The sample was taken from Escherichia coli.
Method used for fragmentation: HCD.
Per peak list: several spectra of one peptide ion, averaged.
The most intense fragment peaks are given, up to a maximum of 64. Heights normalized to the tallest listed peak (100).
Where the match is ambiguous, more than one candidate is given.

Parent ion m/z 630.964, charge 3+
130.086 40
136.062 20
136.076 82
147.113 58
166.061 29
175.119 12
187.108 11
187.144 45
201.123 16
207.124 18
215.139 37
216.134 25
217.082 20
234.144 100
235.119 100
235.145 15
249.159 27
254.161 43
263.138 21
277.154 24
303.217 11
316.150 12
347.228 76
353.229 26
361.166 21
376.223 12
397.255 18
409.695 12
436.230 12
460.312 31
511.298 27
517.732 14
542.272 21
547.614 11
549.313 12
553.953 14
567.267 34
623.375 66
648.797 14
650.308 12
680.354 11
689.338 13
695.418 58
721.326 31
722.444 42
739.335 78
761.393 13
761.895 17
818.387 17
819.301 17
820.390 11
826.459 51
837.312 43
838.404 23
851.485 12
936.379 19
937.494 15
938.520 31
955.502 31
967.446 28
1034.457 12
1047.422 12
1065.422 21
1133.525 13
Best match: RPVS(+79.97)SDDVEMAINHIK
Confidence: 50%
Alternative assignments: RPVSS(+79.97)DDVEMAINHIK (45%)
Positional isomers that this scan does not fully resolve.
From protein: Transcriptional repressor NrdR (nrdR, P0A8D0); Species: Escherichia coli
What each peak is (best match): b7-H3PO4 (739.335), y6 (695.418), y1 (147.113), y7 (826.459), b7 (837.312), b2 (254.161), y1-NH3 (130.086), y8 (955.502), b9-H3PO4 (967.446), y4 (511.298), b3 (353.229), b8-H3PO4 (838.404), b9 (1065.422), b8 (936.379), y3 (397.255), b7-H2O (819.301), y8-H2O (937.494), b9-H2O (1047.422), internal-AINH (436.230)